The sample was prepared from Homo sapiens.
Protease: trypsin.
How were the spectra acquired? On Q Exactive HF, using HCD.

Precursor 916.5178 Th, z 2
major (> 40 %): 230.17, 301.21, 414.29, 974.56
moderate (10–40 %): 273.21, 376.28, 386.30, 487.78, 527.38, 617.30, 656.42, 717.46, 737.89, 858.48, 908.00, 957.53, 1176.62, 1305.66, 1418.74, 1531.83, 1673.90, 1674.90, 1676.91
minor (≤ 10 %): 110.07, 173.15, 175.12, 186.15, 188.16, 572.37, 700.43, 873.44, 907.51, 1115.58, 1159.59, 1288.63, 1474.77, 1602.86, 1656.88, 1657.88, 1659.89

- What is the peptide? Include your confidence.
  [TMT6plex]-AIIESDQEQGRK[TMT6plex]
Est. probability: 99%

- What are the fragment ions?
  * 230.17 = tag ion
* 273.21 = a1
* 301.21 = b1
* 376.28 = y1
* 386.30 = a2
* 414.29 = b2
* 487.78 = y6++
* 527.38 = b3
* 572.37 = y3-NH3
* 656.42 = b4
* 700.43 = y4-NH3
* 717.46 = y4
* 858.48 = b6
* 907.51 = prec-H2O++
* 908.00 = prec-NH3++
* 957.53 = y6-NH3
* 974.56 = y6
* 1115.58 = b8
* 1159.59 = y8-NH3
* 1176.62 = y8
* 1288.63 = y9-NH3
* 1305.66 = y9
* 1418.74 = y10
* 1531.83 = y11

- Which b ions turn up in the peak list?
  b1, b2, b3, b4, b6 and b8.

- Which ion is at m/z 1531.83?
  m/z: 1531.83 | Ion: y11 | Description: the last 11 residues (IIESDQEQGRK), charge 1+

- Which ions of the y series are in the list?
  y1, y4, y6, y8, y9, y10 and y11.